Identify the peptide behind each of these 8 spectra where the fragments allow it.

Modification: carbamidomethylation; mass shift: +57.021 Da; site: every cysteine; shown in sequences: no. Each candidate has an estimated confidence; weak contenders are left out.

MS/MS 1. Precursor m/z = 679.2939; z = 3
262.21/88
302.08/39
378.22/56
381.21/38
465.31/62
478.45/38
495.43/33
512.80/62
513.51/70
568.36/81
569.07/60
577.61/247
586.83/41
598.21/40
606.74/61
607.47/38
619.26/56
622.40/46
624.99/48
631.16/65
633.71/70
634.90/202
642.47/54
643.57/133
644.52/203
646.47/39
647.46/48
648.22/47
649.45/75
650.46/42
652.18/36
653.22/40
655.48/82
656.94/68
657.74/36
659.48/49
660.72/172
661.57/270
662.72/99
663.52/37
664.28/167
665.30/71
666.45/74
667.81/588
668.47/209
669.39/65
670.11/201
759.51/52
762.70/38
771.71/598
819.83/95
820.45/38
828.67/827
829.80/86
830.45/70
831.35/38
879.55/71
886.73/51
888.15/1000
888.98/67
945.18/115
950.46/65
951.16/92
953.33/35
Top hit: no confident match

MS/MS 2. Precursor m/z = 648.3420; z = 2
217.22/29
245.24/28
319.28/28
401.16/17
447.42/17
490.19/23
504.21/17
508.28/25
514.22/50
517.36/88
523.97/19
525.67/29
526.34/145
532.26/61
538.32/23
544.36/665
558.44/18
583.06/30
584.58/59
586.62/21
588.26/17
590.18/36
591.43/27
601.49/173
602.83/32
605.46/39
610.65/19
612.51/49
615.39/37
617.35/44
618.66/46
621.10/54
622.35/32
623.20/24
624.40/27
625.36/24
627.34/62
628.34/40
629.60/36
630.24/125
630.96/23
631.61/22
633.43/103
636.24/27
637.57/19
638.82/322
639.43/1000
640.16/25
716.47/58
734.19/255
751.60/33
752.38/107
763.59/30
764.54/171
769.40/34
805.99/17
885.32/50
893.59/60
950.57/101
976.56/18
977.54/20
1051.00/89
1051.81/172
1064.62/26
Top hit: IMTGELTPQSGR[+6.0201]
Chance of being right: 65%
What each peak is:
217.22/29 a2
245.24/28 b2
319.28/28 ?
401.16/17 ?
447.42/17 ?
490.19/23 ?
504.21/17 ?
508.28/25 ?
514.22/50 ?
517.36/88 y10-H2O^2+
523.97/19 ?
525.67/29 ?
526.34/145 y10^2+
532.26/61 b5
538.32/23 ?
544.36/665 ?
558.44/18 ?
583.06/30 ?
584.58/59 ?
586.62/21 ?
588.26/17 ?
590.18/36 ?
591.43/27 ?
601.49/173 ?
602.83/32 ?
605.46/39 ?
610.65/19 ?
612.51/49 ?
615.39/37 ?
617.35/44 ?
618.66/46 ?
621.10/54 ?
622.35/32 ?
623.20/24 ?
624.40/27 ?
625.36/24 ?
627.34/62 b6-H2O
628.34/40 ?
629.60/36 ?
630.24/125 ?
630.96/23 ?
631.61/22 ?
633.43/103 y6-H2O
636.24/27 ?
637.57/19 ?
638.82/322 ?
639.43/1000 parent-H2O^2+
640.16/25 ?
716.47/58 ?
734.19/255 ?
751.60/33 ?
752.38/107 ?
763.59/30 ?
764.54/171 y7
769.40/34 ?
805.99/17 ?
885.32/50 ?
893.59/60 y8
950.57/101 y9
976.56/18 ?
977.54/20 ?
1051.00/89 ?
1051.81/172 y10
1064.62/26 ?

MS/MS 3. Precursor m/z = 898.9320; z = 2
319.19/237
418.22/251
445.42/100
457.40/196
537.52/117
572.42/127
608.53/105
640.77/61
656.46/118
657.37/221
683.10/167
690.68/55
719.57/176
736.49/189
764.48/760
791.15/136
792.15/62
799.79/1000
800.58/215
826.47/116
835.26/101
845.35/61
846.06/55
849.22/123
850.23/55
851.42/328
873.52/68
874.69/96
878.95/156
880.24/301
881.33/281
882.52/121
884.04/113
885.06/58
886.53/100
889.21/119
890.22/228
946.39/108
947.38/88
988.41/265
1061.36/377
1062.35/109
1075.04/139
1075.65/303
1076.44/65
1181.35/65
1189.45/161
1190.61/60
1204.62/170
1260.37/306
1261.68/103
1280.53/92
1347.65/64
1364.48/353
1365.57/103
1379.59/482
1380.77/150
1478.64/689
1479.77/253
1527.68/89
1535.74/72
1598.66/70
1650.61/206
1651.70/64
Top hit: VVAYCESHDQALVGDK[+6.0201]
Chance of being right: 99%
Formula: C70[13C]6H119N21O27S; Theoretical neutral mass: 1795.8506 Da; Precursor mass error: -0.7 ppm; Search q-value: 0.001; Protein match: 1,4-alpha-glucan-branching enzyme (GLC3, P32775); Stretches of unproven order: L12-K16
What each peak is:
319.19/237 ?
418.22/251 ?
445.42/100 ?
457.40/196 ?
537.52/117 y5
572.42/127 ?
608.53/105 y6
640.77/61 ?
656.46/118 ?
657.37/221 ?
683.10/167 y12^2+
690.68/55 ?
719.57/176 ?
736.49/189 y7
764.48/760 y13^2+
791.15/136 b7-H2O or y14-H2O^2+
792.15/62 ?
799.79/1000 y14^2+
800.58/215 ?
826.47/116 ?
835.26/101 ?
845.35/61 ?
846.06/55 ?
849.22/123 y15^2+
850.23/55 ?
851.42/328 y8
873.52/68 ?
874.69/96 ?
878.95/156 ?
880.24/301 ?
881.33/281 ?
882.52/121 ?
884.04/113 ?
885.06/58 ?
886.53/100 ?
889.21/119 ?
890.22/228 parent-H2O^2+
946.39/108 b8
947.38/88 ?
988.41/265 y9
1061.36/377 b9
1062.35/109 b9 isotope
1075.04/139 ?
1075.65/303 y10
1076.44/65 ?
1181.35/65 ?
1189.45/161 b10
1190.61/60 b10 isotope
1204.62/170 y11
1260.37/306 b11
1261.68/103 ?
1280.53/92 ?
1347.65/64 y12-NH3
1364.48/353 y12
1365.57/103 y12 isotope
1379.59/482 ?
1380.77/150 ?
1478.64/689 ?
1479.77/253 ?
1527.68/89 y13
1535.74/72 ?
1598.66/70 y14
1650.61/206 ?
1651.70/64 ?

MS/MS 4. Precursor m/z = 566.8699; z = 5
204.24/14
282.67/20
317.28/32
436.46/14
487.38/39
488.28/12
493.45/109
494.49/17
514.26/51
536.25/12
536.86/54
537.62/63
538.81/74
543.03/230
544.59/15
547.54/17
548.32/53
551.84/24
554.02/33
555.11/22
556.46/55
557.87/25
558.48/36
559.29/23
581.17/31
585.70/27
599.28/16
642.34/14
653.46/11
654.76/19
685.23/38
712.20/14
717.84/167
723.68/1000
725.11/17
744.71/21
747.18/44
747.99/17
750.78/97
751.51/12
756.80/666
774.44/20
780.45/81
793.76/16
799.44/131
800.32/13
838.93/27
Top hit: NTTHHNNHHSQPHHDEEDVAGLIGK[+6.0201]
Chance of being right: 90%
Formula: C111[13C]6H174N42O41; Theoretical neutral mass: 2829.3023 Da; Precursor mass error: +3.8 ppm; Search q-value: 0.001; Protein match: ARS-binding factor 1 (ABF1, P14164); Stretches of unproven order: N1-T3, H4-D18, L22-K25
What each peak is:
204.24/14 ?
282.67/20 ?
317.28/32 b3
436.46/14 ?
487.38/39 ?
488.28/12 ?
493.45/109 y5
494.49/17 y5 isotope
514.26/51 ?
536.25/12 ?
536.86/54 ?
537.62/63 ?
538.81/74 ?
543.03/230 ?
544.59/15 ?
547.54/17 ?
548.32/53 ?
551.84/24 ?
554.02/33 ?
555.11/22 ?
556.46/55 ?
557.87/25 ?
558.48/36 ?
559.29/23 ?
581.17/31 ?
585.70/27 ?
599.28/16 ?
642.34/14 ?
653.46/11 ?
654.76/19 ?
685.23/38 ?
712.20/14 ?
717.84/167 ?
723.68/1000 b18^3+
725.11/17 ?
744.71/21 ?
747.18/44 ?
747.99/17 ?
750.78/97 ?
751.51/12 ?
756.80/666 b19^3+
774.44/20 ?
780.45/81 b20^3+
793.76/16 ?
799.44/131 b21^3+
800.32/13 ?
838.93/27 ?

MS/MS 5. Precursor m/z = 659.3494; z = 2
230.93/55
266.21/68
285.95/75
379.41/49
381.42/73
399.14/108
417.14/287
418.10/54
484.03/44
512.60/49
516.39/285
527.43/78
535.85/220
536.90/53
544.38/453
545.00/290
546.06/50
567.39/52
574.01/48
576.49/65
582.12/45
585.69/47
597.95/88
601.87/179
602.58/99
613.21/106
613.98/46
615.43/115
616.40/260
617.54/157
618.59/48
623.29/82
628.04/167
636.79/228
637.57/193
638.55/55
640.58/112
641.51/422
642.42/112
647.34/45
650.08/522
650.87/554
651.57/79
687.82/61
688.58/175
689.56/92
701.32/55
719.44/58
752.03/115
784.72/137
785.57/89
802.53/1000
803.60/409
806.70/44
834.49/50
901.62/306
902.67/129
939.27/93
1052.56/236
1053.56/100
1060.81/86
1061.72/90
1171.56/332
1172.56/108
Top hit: DDWVNATHILK[+6.0201]
Chance of being right: 99%
Formula: C53[13C]6H90N16O18; Theoretical neutral mass: 1316.6820 Da; Precursor mass error: +1.7 ppm; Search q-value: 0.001; Protein match: Transcription factor MBP1 (MBP1, P39678); Stretches of unproven order: T7-H8, L10-K11
What each peak is:
230.93/55 b2
266.21/68 y2
285.95/75 ?
379.41/49 y3
381.42/73 ?
399.14/108 b3-H2O
417.14/287 b3
418.10/54 b3 isotope
484.03/44 ?
512.60/49 ?
516.39/285 y4 or b4
527.43/78 ?
535.85/220 ?
536.90/53 ?
544.38/453 y9^2+
545.00/290 ?
546.06/50 ?
567.39/52 ?
574.01/48 ?
576.49/65 ?
582.12/45 ?
585.69/47 ?
597.95/88 ?
601.87/179 y10^2+
602.58/99 ?
613.21/106 b5-NH3
613.98/46 ?
615.43/115 ?
616.40/260 ?
617.54/157 ?
618.59/48 ?
623.29/82 ?
628.04/167 ?
636.79/228 ?
637.57/193 ?
638.55/55 ?
640.58/112 ?
641.51/422 ?
642.42/112 ?
647.34/45 ?
650.08/522 parent-H2O^2+
650.87/554 ?
651.57/79 ?
687.82/61 ?
688.58/175 y6
689.56/92 y6 isotope
701.32/55 b6
719.44/58 ?
752.03/115 ?
784.72/137 ?
785.57/89 ?
802.53/1000 y7
803.60/409 y7 isotope
806.70/44 ?
834.49/50 ?
901.62/306 y8
902.67/129 y8 isotope
939.27/93 b8
1052.56/236 b9
1053.56/100 b9 isotope
1060.81/86 ?
1061.72/90 ?
1171.56/332 ?
1172.56/108 ?

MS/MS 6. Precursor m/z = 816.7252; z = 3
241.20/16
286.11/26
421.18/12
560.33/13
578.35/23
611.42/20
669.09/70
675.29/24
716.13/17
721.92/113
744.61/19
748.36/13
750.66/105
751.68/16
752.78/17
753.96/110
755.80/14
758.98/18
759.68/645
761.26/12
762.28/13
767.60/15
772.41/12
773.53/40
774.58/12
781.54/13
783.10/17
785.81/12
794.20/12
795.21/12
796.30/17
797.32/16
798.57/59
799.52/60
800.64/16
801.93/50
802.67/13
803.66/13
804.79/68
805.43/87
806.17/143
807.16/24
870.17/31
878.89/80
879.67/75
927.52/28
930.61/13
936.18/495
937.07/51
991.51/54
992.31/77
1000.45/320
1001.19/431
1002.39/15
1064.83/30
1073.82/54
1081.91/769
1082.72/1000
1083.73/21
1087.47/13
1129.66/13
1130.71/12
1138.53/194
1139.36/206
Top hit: TAIYENEQYGETLYGVMHAPR[+6.0201]
Chance of being right: 99%
Formula: C102[13C]6H160N28O35S; Theoretical neutral mass: 2447.1523 Da; Precursor mass error: +0.6 ppm; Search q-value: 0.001; Protein match: GPI transamidase component GAA1 (GAA1, P39012); Stretches of unproven order: T1-A2, E7-Q8, G10-Y14, G15-R21
What each peak is:
241.20/16 ?
286.11/26 b3
421.18/12 ?
560.33/13 ?
578.35/23 b5
611.42/20 ?
669.09/70 y12^2+
675.29/24 b6-NH3
716.13/17 ?
721.92/113 y18^3+
744.61/19 ?
748.36/13 ?
750.66/105 y13^2+
751.68/16 ?
752.78/17 ?
753.96/110 ?
755.80/14 ?
758.98/18 ?
759.68/645 y19^3+
761.26/12 ?
762.28/13 ?
767.60/15 ?
772.41/12 ?
773.53/40 y7
774.58/12 y7 isotope
781.54/13 ?
783.10/17 ?
785.81/12 ?
794.20/12 ?
795.21/12 ?
796.30/17 ?
797.32/16 ?
798.57/59 ?
799.52/60 ?
800.64/16 ?
801.93/50 ?
802.67/13 ?
803.66/13 ?
804.79/68 ?
805.43/87 y14-H2O^2+
806.17/143 ?
807.16/24 ?
870.17/31 ?
878.89/80 y15^2+
879.67/75 ?
927.52/28 ?
930.61/13 ?
936.18/495 y16^2+
937.07/51 ?
991.51/54 y17-H2O^2+
992.31/77 ?
1000.45/320 y17^2+
1001.19/431 ?
1002.39/15 ?
1064.83/30 ?
1073.82/54 ?
1081.91/769 y18^2+
1082.72/1000 ?
1083.73/21 ?
1087.47/13 ?
1129.66/13 ?
1130.71/12 ?
1138.53/194 y19^2+
1139.36/206 ?

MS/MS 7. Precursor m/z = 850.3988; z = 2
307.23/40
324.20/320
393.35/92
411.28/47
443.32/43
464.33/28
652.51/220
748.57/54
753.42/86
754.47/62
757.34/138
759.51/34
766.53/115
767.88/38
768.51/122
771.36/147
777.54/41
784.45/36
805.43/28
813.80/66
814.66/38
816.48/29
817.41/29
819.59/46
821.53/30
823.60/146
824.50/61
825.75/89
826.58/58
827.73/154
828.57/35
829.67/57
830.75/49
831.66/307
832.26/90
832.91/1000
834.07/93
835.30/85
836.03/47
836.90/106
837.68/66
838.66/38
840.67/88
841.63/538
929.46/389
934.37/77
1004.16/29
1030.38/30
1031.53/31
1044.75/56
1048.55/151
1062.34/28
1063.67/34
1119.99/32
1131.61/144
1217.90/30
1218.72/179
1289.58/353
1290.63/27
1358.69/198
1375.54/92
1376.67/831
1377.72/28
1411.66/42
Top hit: WHSASSDYNPFLNR[+6.0201]
Chance of being right: 99%
Formula: C70[13C]6H104N22O23; Theoretical neutral mass: 1698.7846 Da; Precursor mass error: -0.9 ppm; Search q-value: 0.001; Protein match: Very-long-chain enoyl-CoA reductase (TSC13, Q99190); Stretches of unproven order: P10-R14
What each peak is:
307.23/40 ?
324.20/320 b2
393.35/92 b3-H2O
411.28/47 b3
443.32/43 ?
464.33/28 b4-H2O
652.51/220 y5
748.57/54 ?
753.42/86 b7-H2O
754.47/62 ?
757.34/138 y13^2+
759.51/34 ?
766.53/115 y6
767.88/38 ?
768.51/122 ?
771.36/147 b7
777.54/41 ?
784.45/36 ?
805.43/28 ?
813.80/66 ?
814.66/38 ?
816.48/29 ?
817.41/29 ?
819.59/46 ?
821.53/30 ?
823.60/146 ?
824.50/61 ?
825.75/89 ?
826.58/58 ?
827.73/154 ?
828.57/35 ?
829.67/57 ?
830.75/49 ?
831.66/307 ?
832.26/90 ?
832.91/1000 ?
834.07/93 ?
835.30/85 ?
836.03/47 ?
836.90/106 ?
837.68/66 ?
838.66/38 ?
840.67/88 ?
841.63/538 parent-H2O^2+
929.46/389 y7
934.37/77 b8
1004.16/29 ?
1030.38/30 b9-H2O
1031.53/31 b9-NH3
1044.75/56 y8
1048.55/151 b9
1062.34/28 ?
1063.67/34 ?
1119.99/32 ?
1131.61/144 y9
1217.90/30 ?
1218.72/179 y10
1289.58/353 y11
1290.63/27 y11 isotope
1358.69/198 y12-H2O
1375.54/92 ?
1376.67/831 y12
1377.72/28 ?
1411.66/42 ?

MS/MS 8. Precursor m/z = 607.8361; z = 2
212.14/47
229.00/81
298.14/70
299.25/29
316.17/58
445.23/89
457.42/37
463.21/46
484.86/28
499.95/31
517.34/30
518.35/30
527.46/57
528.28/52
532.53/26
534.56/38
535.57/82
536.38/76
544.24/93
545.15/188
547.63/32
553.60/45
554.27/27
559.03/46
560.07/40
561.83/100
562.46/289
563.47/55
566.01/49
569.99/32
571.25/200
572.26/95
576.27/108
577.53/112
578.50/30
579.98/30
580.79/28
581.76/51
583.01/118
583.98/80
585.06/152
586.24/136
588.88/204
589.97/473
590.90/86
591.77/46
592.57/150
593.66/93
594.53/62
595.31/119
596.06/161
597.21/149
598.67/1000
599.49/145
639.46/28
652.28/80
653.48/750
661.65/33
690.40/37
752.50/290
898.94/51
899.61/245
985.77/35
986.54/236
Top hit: NNSFVPVYLR[+6.0201]
Chance of being right: 99%
Formula: C50[13C]6H85N15O15; Theoretical neutral mass: 1213.6551 Da; Precursor mass error: +2.1 ppm; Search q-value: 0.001; Protein match: RNA cytidine acetyltransferase (KRE33, P53914); Stretches of unproven order: P6-V7, Y8-R10
What each peak is:
212.14/47 b2-NH3
229.00/81 b2
298.14/70 b3-H2O
299.25/29 ?
316.17/58 b3
445.23/89 b4-H2O
457.42/37 y3
463.21/46 b4
484.86/28 ?
499.95/31 ?
517.34/30 ?
518.35/30 ?
527.46/57 ?
528.28/52 ?
532.53/26 ?
534.56/38 ?
535.57/82 ?
536.38/76 ?
544.24/93 b5-H2O
545.15/188 b5-NH3
547.63/32 ?
553.60/45 ?
554.27/27 ?
559.03/46 ?
560.07/40 ?
561.83/100 ?
562.46/289 b5
563.47/55 b5 isotope
566.01/49 ?
569.99/32 ?
571.25/200 ?
572.26/95 ?
576.27/108 ?
577.53/112 ?
578.50/30 ?
579.98/30 ?
580.79/28 ?
581.76/51 ?
583.01/118 ?
583.98/80 ?
585.06/152 ?
586.24/136 ?
588.88/204 ?
589.97/473 ?
590.90/86 ?
591.77/46 ?
592.57/150 ?
593.66/93 ?
594.53/62 ?
595.31/119 ?
596.06/161 ?
597.21/149 ?
598.67/1000 parent-H2O^2+
599.49/145 ?
639.46/28 ?
652.28/80 ?
653.48/750 y5
661.65/33 ?
690.40/37 ?
752.50/290 y6
898.94/51 ?
899.61/245 y7
985.77/35 ?
986.54/236 y8

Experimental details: The origin of the sample is Saccharomyces cerevisiae. The protease here was trypsin. Instrument used: LTQ Orbitrap. MS2 resolution: low (0.5 m/z tolerance).